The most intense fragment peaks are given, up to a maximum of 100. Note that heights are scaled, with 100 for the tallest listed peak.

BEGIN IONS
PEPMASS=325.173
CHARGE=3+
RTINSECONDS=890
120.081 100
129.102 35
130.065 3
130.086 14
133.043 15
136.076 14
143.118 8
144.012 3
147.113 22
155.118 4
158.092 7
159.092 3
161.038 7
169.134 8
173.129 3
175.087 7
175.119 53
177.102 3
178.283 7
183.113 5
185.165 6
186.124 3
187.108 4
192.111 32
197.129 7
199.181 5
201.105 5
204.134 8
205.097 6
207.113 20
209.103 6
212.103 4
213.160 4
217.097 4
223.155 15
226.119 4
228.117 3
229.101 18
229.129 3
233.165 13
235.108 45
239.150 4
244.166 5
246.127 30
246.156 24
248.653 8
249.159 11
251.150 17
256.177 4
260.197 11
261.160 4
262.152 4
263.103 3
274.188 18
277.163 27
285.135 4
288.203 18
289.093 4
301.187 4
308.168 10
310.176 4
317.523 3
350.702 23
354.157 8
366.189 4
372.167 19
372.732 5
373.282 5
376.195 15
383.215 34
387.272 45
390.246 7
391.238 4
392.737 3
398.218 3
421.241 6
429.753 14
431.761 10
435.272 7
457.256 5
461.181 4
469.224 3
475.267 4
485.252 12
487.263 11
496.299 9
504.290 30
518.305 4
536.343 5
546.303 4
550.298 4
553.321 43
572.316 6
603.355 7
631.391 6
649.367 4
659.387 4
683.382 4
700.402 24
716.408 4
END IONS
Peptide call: C[Carbamidomethyl]LFGLHAR
Match confidence: 0.99
Modifications: carbamidomethylation on C1 | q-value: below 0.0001 | Species: Mus musculus | Measured neutral mass: 972.497 Da | Order not shown by the fragments: C1-L2
Peak annotations: 120.081 -> F immonium; 133.043 -> a1+; 158.092 -> y1-NH3+; 175.119 -> y1+; 192.111 -> y3++; 229.129 -> y2-NH3+; 246.127 -> a2+; 246.156 -> y2+; 248.653 -> y4++; 277.163 -> y5++; 350.702 -> y6++; 366.189 -> y3-NH3+; 383.215 -> y3+; 496.299 -> y4+; 553.321 -> y5+

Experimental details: The sample originates from Mus musculus. Recorded for this sample: material: chromatoid body from testis; genotype: control (Smg6 floxed, Ngn3-Cre negative); extract: DDX4 immunoprecipitation (chromatoid body isolation). Proteins were cut into peptides with trypsin. Fragmentation: HCD; instrument: LTQ Orbitrap Elite.